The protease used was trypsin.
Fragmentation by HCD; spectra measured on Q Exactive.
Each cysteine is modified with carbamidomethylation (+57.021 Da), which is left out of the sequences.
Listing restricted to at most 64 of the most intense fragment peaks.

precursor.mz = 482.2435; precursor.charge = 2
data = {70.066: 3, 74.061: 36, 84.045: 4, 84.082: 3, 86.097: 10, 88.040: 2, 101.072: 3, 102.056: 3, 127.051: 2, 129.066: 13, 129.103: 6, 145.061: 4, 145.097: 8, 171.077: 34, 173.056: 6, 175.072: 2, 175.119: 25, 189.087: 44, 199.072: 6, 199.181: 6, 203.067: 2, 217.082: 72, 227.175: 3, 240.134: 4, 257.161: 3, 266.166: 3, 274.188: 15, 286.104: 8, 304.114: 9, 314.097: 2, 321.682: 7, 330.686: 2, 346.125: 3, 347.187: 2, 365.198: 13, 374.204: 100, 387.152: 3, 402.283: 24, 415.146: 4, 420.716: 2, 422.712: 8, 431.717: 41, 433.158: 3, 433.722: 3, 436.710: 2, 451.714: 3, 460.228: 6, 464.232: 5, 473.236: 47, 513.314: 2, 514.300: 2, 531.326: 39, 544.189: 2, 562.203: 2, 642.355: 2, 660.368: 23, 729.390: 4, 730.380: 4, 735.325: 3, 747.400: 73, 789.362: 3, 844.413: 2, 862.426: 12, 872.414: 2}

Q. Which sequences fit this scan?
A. TDSEEKVR (99%)

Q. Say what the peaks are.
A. y1 175.12; y2 274.19; y3 402.28; y4 531.33; y4^2 266.17; y5 660.37; y5^2 330.69; y6 747.40; y6^2 374.20; y7 862.43; y7^2 431.72; b2 217.08; b3 304.11; b4 433.16; b5 562.20; b7 789.36; y2-NH3 257.16; y4-H2O 513.31; y4-NH3 514.30; y5-H2O 642.36; y5-H2O^2 321.68; y6-H2O 729.39; y6-NH3 730.38; y6-H2O^2 365.20; y7-H2O 844.41; y7-H2O^2 422.71; b2-H2O 199.07; b3-H2O 286.10; b4-H2O 415.15; b5-H2O 544.19; a1 74.06; a2 189.09; precursor-H2O^2 473.24; DS-CO internal 175.07; DS internal 203.07; SEE internal 346.13; immonium E-H2O 84.05; immonium K-NH3 84.08; immonium D 88.04; immonium E 102.06